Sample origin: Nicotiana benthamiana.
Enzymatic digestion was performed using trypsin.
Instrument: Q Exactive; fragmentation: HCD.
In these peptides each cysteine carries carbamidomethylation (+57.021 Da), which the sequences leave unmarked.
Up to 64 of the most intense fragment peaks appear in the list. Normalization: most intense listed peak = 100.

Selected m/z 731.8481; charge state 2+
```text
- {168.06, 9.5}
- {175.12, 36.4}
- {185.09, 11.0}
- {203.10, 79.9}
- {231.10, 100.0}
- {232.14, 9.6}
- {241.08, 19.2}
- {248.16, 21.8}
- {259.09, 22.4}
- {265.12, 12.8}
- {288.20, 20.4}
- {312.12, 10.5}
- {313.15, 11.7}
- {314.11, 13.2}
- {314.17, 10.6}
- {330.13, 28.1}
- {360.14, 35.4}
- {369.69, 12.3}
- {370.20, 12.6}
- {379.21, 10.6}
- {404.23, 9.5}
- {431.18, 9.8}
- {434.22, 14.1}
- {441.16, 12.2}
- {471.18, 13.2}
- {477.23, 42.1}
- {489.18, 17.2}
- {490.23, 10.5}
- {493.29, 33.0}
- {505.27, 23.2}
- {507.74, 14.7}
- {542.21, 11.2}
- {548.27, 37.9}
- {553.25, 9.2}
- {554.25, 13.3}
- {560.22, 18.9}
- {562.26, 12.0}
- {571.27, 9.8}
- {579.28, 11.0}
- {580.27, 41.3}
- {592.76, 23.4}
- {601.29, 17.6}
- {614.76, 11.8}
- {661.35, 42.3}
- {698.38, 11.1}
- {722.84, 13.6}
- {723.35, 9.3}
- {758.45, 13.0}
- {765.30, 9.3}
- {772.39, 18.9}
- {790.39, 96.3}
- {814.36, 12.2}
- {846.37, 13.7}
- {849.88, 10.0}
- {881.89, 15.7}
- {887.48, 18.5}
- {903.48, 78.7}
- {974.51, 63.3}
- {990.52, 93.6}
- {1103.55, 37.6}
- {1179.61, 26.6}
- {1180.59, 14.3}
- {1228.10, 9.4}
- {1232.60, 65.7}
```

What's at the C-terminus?
Lysine (K).

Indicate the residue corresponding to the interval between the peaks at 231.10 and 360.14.
Gap: 129.04 | Match: glutamate (E) | Residue mass: 129.04

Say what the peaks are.
ion	m/z
y2 +TK	248.16
y4 +ND	477.23
y5 +A	548.27
y6 +L	661.35
y7 +E	790.39
y8 +I	903.48
y9 +A	974.51
y10 +E	1103.55
y11 +E	1232.60
b2 +TE	231.10
b3 +E	360.14
b4 +E	489.18
b5 +A	560.22
y7-18	772.39
b4-18	471.18
b5-18	542.21
a2	203.10
precursor-18(2+)	722.84
internal-EE-18	241.08
internal-EE	259.09
internal-EEA-18	312.12
internal-EAI	314.17
internal-EEA	330.13

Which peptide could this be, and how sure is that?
{"TEEEAIELANDTK": 0.99}

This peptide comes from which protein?
Betaine aldehyde dehydrogenase, chloroplastic-like isoform X1 (LOC104226418, A0A1U7WDI7, Nicotiana sylvestris), residues 407 to 419 (shared; other genes: 6).

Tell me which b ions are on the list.
b2, b3, b4 and b5.